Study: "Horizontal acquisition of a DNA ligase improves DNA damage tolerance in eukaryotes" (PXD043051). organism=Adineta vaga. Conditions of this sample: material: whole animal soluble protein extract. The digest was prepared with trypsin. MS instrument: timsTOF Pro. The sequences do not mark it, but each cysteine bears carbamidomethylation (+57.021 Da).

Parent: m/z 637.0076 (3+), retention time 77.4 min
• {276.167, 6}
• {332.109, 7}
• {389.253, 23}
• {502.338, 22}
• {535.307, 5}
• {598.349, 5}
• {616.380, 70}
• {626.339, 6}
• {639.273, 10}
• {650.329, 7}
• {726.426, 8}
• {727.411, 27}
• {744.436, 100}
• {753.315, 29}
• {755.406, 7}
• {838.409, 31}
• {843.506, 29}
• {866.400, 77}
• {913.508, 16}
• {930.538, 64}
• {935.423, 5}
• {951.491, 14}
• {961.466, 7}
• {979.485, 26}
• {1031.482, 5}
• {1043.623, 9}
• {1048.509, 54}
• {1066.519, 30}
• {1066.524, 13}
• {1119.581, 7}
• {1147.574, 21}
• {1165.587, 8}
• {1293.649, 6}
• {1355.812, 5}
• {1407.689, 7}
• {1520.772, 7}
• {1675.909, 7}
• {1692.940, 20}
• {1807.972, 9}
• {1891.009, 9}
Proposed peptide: TDDLGHNLLSVQNLLTR
Probability correct: 0.99
Modified residues: none
Formula: C81H137N25O28
Bond coverage: 13 of 16
Neutral mass: 1908.001 Da
Order taken from the database: L4-H6, T16-R17
Fragment matches: 744.436 y6 | 866.400 b8 | 616.380 y5 | 930.538 y8 | 1048.509 b10-H2O | 838.409 a8 | 1066.519 b10 | 753.315 b7 | 843.506 y7 | 727.411 y6-NH3 | 979.485 b9 | 389.253 y3 | 502.338 y4 | 1147.574 b11-H2O | 1692.940 y15 | 913.508 y8-NH3 | 951.491 a9 | 639.273 b6 | 1043.623 y9 | 1807.972 y16 | 1165.587 b11 | 726.426 y6-H2O | 332.109 b3 | 1520.772 b14 | 961.466 b9-H2O | 1675.909 y15-NH3 | 1407.689 b13 | 276.167 y2 | 1293.649 b12